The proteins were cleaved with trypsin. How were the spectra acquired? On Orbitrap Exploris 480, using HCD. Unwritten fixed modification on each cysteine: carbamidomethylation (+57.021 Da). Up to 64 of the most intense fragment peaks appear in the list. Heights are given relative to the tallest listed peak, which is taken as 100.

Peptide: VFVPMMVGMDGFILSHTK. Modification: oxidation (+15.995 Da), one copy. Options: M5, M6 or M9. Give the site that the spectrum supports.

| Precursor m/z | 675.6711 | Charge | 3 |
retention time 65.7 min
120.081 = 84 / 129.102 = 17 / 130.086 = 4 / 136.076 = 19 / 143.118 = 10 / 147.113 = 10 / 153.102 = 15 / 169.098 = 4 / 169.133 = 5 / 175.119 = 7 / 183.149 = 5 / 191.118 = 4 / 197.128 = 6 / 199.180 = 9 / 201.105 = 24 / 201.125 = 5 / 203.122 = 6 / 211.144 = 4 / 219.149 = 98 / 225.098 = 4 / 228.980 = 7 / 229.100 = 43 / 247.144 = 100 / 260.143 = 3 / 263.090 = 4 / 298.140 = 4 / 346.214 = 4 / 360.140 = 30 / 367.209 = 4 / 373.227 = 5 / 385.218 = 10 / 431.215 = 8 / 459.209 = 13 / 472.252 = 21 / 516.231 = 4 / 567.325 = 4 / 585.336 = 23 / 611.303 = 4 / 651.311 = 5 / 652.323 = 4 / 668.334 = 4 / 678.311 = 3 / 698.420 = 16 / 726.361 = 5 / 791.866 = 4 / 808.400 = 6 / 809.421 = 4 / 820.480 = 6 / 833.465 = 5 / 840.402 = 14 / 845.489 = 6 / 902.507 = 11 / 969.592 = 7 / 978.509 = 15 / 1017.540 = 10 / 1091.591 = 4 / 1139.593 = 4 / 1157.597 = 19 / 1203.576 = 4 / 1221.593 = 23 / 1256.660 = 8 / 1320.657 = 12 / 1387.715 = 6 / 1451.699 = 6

For y_11++ at 611.303, y_11 at 1221.593 and y_12 at 1320.657, M9 gives a match and placement on M6 gives none. Judged by y_11 at 1221.593, y_12 at 1320.657 and y_13 at 1451.699, the fit is to M9 and not to M5. The modification is located at M9, i.e. VFVPMMVGM[+15.9949]DGFILSHTK.

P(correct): 99%
Labelled peaks:
147.113 → y_1
385.218 → y_3
472.252 → y_4
585.336 → y_5
698.420 → y_6
845.489 → y_7
902.507 → y_8
1017.540 → y_9
1221.593 → y_11
611.303 → y_11++
1320.657 → y_12
1451.699 → y_13
726.361 → y_13++
791.866 → y_14++
840.402 → y_15++
247.144 → b_2
346.214 → b_3
129.102 → y_1-H2O
130.086 → y_1-NH3
367.209 → y_3-H2O
567.325 → y_5-H2O
1157.597 → y_11-CH4SO
1203.576 → y_11-H2O
1256.660 → y_12-CH4SO
652.323 → y_12-NH3++
808.400 → y_15-CH4SO++
219.149 → a_2
169.133 → internal VP-CO
197.128 → internal VP
201.105 → internal PM-CO
201.125 → internal LS
225.098 → internal SH
229.100 → internal PM
263.090 → internal MM
360.140 → internal PMM
459.209 → internal VPMM
516.231 → internal PMMVG
120.081 → Imm-F